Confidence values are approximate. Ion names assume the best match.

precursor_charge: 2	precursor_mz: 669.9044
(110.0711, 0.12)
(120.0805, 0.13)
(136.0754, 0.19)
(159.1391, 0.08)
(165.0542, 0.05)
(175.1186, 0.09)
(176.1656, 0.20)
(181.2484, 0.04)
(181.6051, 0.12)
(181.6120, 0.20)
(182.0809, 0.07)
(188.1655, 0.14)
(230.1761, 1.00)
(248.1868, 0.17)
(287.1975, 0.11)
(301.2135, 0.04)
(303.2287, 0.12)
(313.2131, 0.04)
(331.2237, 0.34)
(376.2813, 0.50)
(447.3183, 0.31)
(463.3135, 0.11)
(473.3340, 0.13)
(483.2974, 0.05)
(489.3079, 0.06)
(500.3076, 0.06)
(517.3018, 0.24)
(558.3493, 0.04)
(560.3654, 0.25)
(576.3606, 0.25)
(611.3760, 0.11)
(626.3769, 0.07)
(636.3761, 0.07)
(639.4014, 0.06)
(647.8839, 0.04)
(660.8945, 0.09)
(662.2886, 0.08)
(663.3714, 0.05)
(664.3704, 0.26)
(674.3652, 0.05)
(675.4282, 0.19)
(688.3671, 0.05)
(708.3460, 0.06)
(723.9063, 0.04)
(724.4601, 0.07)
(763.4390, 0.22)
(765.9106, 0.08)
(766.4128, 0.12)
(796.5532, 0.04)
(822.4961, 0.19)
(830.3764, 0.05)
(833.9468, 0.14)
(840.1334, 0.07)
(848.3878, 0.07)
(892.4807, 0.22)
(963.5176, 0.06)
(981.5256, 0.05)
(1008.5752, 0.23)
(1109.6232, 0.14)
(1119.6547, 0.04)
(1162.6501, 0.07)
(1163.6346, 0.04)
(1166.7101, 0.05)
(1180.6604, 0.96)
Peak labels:
376.2813: y1+
447.3183: y2+
576.3606: y3+
675.4282: y4+
822.4961: y5+
1008.5752: y6+
331.2237: b1+
517.3018: b2+
664.3704: b3+
763.4390: b4+
892.4807: b5+
963.5176: b6+
558.3493: y3-H2O+
303.2287: a1+
489.3079: a2+
636.3761: a3+
660.8945: precursor-H2O++
120.0805: immonium F
Possible identities:
1. [+229.1629]-TWFVEAK[+229.1629]	confident
Modified residues: a TMT 6/10/11-plex tag on the N-terminus and a TMT 6/10/11-plex tag on K7
Calculated monoisotopic mass: 1337.7749 Da
Error: +14.4 ppm
Share of listed intensity explained: 37%
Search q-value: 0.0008
Order not fixed by the main ion series: none

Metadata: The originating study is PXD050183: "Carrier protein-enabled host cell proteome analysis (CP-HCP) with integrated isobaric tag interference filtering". Taxonomy: Escherichia coli. Recorded for this sample: strain: DH5-alpha; material: cell lysate digest; medium: LB broth. Enzyme used for proteolysis: trypsin. Fragmentation was carried out by HCD, with Orbitrap Fusion as the instrument.